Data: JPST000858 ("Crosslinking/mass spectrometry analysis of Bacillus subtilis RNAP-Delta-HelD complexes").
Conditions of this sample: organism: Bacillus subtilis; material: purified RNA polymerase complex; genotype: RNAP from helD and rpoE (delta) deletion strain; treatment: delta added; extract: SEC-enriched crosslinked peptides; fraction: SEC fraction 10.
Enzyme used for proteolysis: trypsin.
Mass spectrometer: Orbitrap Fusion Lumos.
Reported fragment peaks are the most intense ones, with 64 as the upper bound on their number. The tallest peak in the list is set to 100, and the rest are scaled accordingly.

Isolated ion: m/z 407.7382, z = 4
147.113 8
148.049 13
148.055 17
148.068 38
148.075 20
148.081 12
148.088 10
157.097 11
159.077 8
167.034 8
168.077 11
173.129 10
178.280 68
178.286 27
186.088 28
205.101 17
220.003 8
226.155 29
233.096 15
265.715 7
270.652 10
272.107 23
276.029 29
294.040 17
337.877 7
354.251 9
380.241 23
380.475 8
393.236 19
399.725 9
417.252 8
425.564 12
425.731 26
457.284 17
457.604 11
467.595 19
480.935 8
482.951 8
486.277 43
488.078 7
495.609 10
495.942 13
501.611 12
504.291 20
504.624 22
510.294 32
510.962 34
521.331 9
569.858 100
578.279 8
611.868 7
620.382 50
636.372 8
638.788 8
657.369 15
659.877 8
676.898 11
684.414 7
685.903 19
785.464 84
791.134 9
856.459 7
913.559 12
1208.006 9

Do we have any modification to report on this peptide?
No, none.

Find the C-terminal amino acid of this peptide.
That is lysine (K).

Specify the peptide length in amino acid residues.
It contains 15 residues.

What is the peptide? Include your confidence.
1. VGTMTPKKPNSALRK (99%)

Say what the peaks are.
- y10++, 569.86
- y7, 785.46
- y11++, 620.38
- y14+++, 510.29
- y10+++, 380.24
- y7++, 393.24
- y12++, 685.90
- y8++, 457.28
- y8, 913.56
- y12+++, 457.60
- y12-H2O++, 676.90
- b2, 157.10
- PKK internal, 354.25
- y9++, 521.33
- y1, 147.11
- y11-NH3++, 611.87

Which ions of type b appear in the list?
b2.

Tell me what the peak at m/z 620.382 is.
At m/z 620.382: y11++, corresponding to the last 11 residues (TPKKPNSALRK), charge 2+.

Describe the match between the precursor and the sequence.
-0.2 ppm, based on a calculated m/z of 407.7383.

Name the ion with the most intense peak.
m/z 569.858 represents y10++, namely the last 10 residues (PKKPNSALRK), charge 2+.